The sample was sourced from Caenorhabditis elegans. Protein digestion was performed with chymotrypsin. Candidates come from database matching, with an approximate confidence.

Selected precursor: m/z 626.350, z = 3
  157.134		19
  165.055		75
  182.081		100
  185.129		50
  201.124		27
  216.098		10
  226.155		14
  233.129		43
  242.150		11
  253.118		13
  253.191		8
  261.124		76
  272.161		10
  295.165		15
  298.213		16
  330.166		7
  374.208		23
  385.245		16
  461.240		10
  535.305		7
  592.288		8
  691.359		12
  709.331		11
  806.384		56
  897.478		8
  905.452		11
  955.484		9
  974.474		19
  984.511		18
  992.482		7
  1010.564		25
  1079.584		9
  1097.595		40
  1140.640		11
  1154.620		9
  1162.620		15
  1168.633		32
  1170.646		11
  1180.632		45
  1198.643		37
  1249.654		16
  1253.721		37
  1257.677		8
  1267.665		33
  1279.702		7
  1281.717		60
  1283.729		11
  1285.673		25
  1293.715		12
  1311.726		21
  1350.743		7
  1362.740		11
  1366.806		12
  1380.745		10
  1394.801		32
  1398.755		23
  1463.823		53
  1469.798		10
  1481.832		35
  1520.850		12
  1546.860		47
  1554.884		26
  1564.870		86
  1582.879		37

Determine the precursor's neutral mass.
Neutral mass = 3 × (m/z − 1.00728) = 1876.028 Da.

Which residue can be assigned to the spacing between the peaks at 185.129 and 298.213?
The separation is 113.084, consistent with leucine or isoleucine (L/I) at residue mass 113.084.

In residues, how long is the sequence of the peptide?
It contains 17 residues.

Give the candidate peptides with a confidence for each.
IAISPKSADREIISTLY
Reliability: secure
Competing matches: none found

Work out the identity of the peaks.
182.081 = y1; 295.165 = y2; 1180.632 = y10; 185.129 = b2; 298.213 = b3; 385.245 = b4; 1168.633 = b11; 1281.717 = b12; 1394.801 = b13; 1481.832 = b14; 1582.879 = b15; 1162.620 = y10-H2O; 1249.654 = y11-H2O; 1463.823 = b14-H2O; 1564.870 = b15-H2O; 157.134 = a2; 1140.640 = a11; 1253.721 = a12; 1366.806 = a13; 1554.884 = a15; 201.124 = int. IS; 226.155 = int. PK; 272.161 = int. AIS

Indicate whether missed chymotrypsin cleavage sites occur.
The peptide has 1, after L16.

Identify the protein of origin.
Hydroxyacid-oxoacid transhydrogenase, mitochondrial (hphd-1, Q9U2M4), residues 442 to 458.